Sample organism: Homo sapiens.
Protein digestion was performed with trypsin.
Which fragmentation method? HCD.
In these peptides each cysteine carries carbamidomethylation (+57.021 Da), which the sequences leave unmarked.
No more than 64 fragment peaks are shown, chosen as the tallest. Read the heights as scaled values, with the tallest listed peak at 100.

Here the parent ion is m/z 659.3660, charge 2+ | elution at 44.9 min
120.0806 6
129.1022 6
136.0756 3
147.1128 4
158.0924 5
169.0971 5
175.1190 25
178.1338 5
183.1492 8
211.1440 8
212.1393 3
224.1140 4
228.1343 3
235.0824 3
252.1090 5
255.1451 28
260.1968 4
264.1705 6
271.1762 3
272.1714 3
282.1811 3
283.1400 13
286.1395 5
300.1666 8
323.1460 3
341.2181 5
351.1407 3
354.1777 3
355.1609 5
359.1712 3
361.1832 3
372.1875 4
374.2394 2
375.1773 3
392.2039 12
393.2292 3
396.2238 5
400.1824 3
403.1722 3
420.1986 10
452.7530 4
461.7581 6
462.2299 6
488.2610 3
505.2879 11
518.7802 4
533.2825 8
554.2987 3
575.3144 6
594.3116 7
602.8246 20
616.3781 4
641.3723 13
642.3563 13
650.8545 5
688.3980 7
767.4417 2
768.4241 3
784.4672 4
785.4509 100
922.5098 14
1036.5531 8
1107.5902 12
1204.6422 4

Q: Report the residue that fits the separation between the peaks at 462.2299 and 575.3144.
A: The two peaks differ by 113.0845; this matches leucine or isoleucine (L/I), residue mass 113.0841.

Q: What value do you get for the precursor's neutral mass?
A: Take the m/z, subtract 1.00728, multiply what remains by 2, and you get 1316.717 Da.

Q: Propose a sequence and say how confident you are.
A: LPANHPLLTGQ(+0.98)R (99%)

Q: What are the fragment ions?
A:
y1-NH3: 158.09
internal-PA: 169.10
y1: 175.12
a2: 183.15
b2: 211.14
internal-NH-CO: 224.11
internal-NH: 252.11
b3-H2O: 264.17
b3: 282.18
internal-PAN: 283.14
internal-ANH: 323.15
y3: 361.18
y7++: 393.23
b4: 396.22
internal-PANH: 420.20
y8-H2O++: 452.75
y8++: 461.76
y4: 462.23
a5: 505.29
y9++: 518.78
b5: 533.28
y10++: 554.30
y5: 575.31
y11-NH3++: 594.31
y11++: 602.82
precursor-NH3++: 650.85
y6: 688.40
y7-H2O: 767.44
y7-NH3: 768.42
y7: 785.45
y8: 922.51
y9: 1036.55
y10: 1107.59
y11: 1204.64